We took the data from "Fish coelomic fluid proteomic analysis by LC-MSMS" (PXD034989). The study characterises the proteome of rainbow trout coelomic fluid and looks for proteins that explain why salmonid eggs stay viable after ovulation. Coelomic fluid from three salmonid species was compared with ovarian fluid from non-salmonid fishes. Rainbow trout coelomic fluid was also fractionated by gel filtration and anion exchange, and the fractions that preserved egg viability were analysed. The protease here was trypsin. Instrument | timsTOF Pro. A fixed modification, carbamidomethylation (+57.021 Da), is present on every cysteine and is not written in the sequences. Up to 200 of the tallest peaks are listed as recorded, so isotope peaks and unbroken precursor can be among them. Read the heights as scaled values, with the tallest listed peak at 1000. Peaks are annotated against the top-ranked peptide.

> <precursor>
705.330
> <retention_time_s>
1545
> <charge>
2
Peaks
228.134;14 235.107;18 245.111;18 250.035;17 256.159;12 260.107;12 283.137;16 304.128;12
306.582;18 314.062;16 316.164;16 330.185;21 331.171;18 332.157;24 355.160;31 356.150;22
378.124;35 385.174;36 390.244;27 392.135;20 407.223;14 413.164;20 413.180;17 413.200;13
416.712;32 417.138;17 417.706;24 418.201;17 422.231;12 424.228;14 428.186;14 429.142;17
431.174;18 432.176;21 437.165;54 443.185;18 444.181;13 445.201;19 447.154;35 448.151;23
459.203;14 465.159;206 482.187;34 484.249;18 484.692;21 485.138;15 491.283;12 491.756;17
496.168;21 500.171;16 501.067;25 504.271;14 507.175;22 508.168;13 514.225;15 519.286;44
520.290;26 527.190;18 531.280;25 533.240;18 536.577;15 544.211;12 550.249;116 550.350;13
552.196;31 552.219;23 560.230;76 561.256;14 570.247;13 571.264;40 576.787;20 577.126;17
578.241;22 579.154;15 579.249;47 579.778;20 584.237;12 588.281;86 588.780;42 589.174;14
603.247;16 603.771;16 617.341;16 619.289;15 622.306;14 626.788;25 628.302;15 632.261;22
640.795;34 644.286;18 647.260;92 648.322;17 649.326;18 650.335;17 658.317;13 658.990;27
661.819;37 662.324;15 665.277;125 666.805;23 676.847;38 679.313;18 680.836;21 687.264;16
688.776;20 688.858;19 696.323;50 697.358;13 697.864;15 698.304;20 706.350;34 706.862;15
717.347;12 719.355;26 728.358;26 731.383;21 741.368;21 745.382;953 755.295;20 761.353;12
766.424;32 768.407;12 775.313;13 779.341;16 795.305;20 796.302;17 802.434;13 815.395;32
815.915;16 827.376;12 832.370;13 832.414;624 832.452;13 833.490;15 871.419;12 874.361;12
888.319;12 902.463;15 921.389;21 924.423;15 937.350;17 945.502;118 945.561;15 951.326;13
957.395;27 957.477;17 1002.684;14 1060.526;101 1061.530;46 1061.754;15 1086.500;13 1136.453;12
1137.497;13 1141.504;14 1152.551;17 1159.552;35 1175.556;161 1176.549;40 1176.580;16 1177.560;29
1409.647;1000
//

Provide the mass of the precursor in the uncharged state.
With 1.00728 as the proton mass, (m/z − 1.00728) × 2 = 1408.645 Da.

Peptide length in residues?
The peptide has 12 residues.

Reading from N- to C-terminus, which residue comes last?
Residue: arginine (R).

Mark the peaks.
390.24	y3 +SKR
519.29	y4 +E
648.32	y5 +E
745.38	y6 +P
832.41	y7 +S
416.71	y7^2
945.50	y8 +L
1060.53	y9 +D
1175.56	y10 +D
588.28	y10^2
661.82	y11^2 +F
235.11	b2 +SF
465.16	b4 +DD
578.24	b5 +L
665.28	b6 +S
728.36	y6-17
815.40	y7-17
447.15	b4-18
560.23	b5-18
647.26	b6-18
437.17	a4
550.25	a5
696.32	p-18^2
1409.65	p
413.20	int DLSP
431.17	int DDLS
520.29	y4 13C
588.78	y10^2 13C
662.32	y11^2 13C
1061.53	y9 13C
1176.55	y10 13C
1177.56	y10 13C2

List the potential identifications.
SFDDLSPEESKR [confident, 99%]

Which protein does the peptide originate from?
Calumenin-A (calua, B5X186, Salmo salar), residues 60 to 71 (not unique: other genes encoding it, 5).

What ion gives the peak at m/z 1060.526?
It is y9 at m/z 1060.526: the last 9 residues (DLSPEESKR), charge 1+.

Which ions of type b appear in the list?
b2, b4, b5 and b6.